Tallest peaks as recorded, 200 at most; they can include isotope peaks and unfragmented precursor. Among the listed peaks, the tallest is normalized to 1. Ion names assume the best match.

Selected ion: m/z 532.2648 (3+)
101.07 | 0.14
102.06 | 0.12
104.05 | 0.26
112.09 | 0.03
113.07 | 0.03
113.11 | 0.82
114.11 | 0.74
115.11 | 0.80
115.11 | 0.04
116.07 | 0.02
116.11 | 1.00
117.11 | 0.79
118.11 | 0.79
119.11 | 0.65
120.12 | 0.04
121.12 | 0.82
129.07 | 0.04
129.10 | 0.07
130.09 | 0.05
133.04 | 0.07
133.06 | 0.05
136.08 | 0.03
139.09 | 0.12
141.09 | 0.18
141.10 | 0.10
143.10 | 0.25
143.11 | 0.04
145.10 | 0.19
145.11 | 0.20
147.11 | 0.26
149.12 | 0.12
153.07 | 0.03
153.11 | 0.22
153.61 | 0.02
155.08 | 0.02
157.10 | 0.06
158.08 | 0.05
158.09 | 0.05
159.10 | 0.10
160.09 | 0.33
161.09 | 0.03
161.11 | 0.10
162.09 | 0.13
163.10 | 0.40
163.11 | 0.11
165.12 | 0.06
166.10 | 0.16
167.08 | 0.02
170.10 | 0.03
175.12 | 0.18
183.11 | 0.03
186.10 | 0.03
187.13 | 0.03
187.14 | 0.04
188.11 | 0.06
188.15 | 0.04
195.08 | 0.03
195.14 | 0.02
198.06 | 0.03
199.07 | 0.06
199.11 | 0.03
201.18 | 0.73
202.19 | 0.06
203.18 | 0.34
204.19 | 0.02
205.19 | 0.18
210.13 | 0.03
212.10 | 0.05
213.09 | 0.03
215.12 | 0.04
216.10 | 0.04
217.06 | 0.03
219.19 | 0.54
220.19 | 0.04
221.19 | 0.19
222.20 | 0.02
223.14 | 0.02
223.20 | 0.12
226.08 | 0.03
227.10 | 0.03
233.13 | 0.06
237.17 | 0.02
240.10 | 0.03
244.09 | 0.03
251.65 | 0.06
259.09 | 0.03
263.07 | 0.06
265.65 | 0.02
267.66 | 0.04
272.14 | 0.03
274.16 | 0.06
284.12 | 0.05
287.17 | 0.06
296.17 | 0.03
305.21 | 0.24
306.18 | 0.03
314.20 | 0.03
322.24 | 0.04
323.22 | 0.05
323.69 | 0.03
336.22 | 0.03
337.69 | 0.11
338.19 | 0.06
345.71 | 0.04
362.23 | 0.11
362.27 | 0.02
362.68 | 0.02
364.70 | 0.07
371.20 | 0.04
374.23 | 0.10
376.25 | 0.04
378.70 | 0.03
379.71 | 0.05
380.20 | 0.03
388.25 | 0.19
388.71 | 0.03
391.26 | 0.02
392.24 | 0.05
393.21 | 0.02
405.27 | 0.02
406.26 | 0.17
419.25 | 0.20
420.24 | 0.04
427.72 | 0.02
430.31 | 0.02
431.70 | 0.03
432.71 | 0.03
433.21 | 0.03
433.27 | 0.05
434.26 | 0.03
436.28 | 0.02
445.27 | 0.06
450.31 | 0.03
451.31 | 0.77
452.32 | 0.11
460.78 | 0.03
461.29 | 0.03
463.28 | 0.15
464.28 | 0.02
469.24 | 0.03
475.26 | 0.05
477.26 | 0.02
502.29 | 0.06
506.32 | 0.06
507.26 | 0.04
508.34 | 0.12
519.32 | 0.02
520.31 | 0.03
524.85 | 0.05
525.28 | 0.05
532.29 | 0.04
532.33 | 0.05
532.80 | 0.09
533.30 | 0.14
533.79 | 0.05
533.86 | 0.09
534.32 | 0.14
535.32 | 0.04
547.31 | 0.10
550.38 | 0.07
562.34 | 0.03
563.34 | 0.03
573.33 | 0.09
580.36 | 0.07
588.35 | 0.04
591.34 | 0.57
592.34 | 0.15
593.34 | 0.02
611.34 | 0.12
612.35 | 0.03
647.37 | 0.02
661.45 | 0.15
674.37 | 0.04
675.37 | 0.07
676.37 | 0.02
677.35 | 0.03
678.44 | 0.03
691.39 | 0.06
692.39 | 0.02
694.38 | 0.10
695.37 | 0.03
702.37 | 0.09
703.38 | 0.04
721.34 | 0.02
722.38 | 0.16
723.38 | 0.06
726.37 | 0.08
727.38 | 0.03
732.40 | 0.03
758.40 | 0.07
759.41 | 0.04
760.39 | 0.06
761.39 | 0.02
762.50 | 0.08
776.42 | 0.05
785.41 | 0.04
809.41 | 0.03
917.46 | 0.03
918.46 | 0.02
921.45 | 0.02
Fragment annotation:
- y1, 451.31
- y2, 611.34
- y2^2, 306.18
- y3, 726.37
- b1, 406.26
- b2, 463.28
- b3, 534.32
- b4, 591.34
- b5, 722.38
- y4-64, 809.41
- b2-18, 445.27
- b4-18, 573.33
- a3, 506.32
- a4, 563.34
- a5, 694.38
- immonium M, 104.05
- immonium C(cam), 133.04
- tag ion, 305.21
- reporter ion, 113.11
- reporter ion, 114.11
- reporter ion, 115.11
- reporter ion, 115.11
- reporter ion, 116.11
- reporter ion, 117.11
- reporter ion, 118.11
- reporter ion, 119.11
- reporter ion, 120.12
- reporter ion, 121.12
- y1 isotope, 452.32
- b2 isotope, 464.28
- b3 isotope, 535.32
- b4 isotope, 592.34
- b4 2nd isotope, 593.34
- y2 isotope, 612.35
- b5 isotope, 723.38
- y3 isotope, 727.38
What it could be:
1) (+304.21)-TGAGMM(+15.99)DC(+57.02)K(+304.21) (95%)
PTMs: an iTRAQ 8-plex tag on the N-terminus, oxidation on M6, carbamidomethylation on C8 and an iTRAQ 8-plex tag on K9
Elemental formula: C50[13C]14H111N17[15N]2O21S3
Monoisotopic mass: 1593.7774 Da
Intensity explained: 46%
Bonds covered: 8 of 8
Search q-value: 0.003
Protein's organism: Microcystis aeruginosa
Measured neutral mass: 1593.773 Da

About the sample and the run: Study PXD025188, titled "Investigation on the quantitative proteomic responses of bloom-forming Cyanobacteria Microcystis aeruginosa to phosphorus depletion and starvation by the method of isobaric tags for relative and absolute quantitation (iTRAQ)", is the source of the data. Species: Microcystis aeruginosa. Recorded for this sample: strain: FACHB-905; material: cells; medium: BG-11 with varied phosphorus; time: 7 days; mixed conditions: phosphorus 5.4 mg/L (2 replicates), 0.054 mg/L (3 replicates), 0 mg/L (3 replicates); fraction: SCX fraction 8. Enzyme: trypsin. The fragmentation method was HCD, and the measurements were made on Q Exactive HF.